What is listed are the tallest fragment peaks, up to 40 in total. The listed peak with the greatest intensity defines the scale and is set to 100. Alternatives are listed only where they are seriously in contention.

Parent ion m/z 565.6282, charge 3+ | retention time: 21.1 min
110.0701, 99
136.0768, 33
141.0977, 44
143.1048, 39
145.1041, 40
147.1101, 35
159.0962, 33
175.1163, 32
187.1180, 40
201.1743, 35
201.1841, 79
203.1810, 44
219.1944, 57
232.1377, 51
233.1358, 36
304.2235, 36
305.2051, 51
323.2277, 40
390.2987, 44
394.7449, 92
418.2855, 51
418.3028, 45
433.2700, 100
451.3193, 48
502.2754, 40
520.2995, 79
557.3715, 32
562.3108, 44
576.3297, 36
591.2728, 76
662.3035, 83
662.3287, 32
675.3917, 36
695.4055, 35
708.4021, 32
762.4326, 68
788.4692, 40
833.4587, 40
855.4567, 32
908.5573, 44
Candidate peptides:
#1 (+304.21)-QSLEASLAETEGR - 0.99
Mods: an iTRAQ 8-plex tag on the N-terminus | Chemical formula: C63[13C]7H119N20[15N]O27 | Theoretical neutral mass: 1693.8789 Da | Explained intensity: 27% | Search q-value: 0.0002 | Neutral mass: 1693.863 Da | Order not shown by the fragments: L3-E4, S6-L7, E9-E11
Labelled peaks: 175.12 = y1 | 232.14 = y2 | 433.27 = b1 | 520.30 = b2 | 591.27 = y5 | 662.30 = y6 | 762.43 = b4 | 833.46 = b5

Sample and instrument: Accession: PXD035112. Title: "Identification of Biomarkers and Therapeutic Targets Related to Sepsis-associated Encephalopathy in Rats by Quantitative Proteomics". organism=Rattus norvegicus. Conditions of this sample: strain: Sprague-Dawley; material: whole brain tissue; time: 24 h after surgery; mixed groups: cecal ligation and puncture sepsis and sham surgery. Protease: trypsin. Instrument | TripleTOF 5600.